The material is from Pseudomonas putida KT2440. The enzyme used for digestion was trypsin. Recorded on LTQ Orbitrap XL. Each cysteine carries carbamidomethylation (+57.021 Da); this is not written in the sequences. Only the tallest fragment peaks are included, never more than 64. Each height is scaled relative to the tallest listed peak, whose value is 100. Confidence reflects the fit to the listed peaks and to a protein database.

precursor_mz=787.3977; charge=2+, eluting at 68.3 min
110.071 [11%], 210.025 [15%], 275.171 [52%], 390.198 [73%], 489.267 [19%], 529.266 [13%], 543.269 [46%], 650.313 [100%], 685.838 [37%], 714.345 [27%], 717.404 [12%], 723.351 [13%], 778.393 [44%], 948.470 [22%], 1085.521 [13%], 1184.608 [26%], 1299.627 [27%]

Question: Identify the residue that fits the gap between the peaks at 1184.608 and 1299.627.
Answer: Subtraction gives 115.019, which matches the residue mass of aspartate (D) (115.027).

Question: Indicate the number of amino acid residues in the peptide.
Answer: Residues: 14.

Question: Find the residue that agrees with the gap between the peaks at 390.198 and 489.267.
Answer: They sit 99.069 apart, and that matches valine (V) (residue mass 99.068).

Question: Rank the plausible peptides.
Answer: YRNIGICAHVDAGK
Confidence: 99%
Lower-ranked matches: none

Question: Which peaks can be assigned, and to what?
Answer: 110.071 Imm-H | 275.171 y3 | 390.198 y4 | 489.267 y5 | 543.269 b9^2 | 650.313 b11^2 | 685.838 b12^2 | 714.345 b13^2 | 717.404 b6 | 778.393 p-H2O^2 | 948.470 b8 | 1085.521 b9 | 1184.608 b10 | 1299.627 b11

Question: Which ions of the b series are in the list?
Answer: b6, b8, b9, b10, b11, b12 and b13.

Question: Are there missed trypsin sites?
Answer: 1 skipped, after R2.

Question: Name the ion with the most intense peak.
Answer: The m/z 650.313 peak is b11^2, meaning the first 11 residues (YRNIGICAHVD), charge 2+.

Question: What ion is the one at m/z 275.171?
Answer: At m/z 275.171 the ion is y3, which denotes the last 3 residues (AGK), charge 1+.